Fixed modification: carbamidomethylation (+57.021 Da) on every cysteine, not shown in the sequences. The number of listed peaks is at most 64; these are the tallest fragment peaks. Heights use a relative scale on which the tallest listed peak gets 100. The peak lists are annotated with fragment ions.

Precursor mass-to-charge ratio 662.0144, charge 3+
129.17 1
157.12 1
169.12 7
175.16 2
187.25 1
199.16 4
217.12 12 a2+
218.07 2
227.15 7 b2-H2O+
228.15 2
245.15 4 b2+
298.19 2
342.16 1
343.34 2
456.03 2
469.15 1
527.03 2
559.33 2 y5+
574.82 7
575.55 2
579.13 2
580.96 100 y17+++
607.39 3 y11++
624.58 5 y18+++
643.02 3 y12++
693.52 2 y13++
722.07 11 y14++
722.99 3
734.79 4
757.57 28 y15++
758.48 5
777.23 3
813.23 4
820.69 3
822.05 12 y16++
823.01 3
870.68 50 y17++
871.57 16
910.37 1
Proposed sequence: IMPEAGTAGAQRLEPSTVR
Chance of being right: 99%
Other possibilities: none in contention
Formula: C83H142N26O28S
Explained intensity: 74%
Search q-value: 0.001
Stretches of unproven order: G9-E14, P15-R19

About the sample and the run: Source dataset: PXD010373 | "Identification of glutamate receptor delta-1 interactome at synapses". The sample was prepared from Mus musculus. Digestion protease: trypsin. For these measurements the instrument was Orbitrap Fusion Lumos and fragmentation was done by HCD. MS2 resolution: low (0.5 m/z tolerance).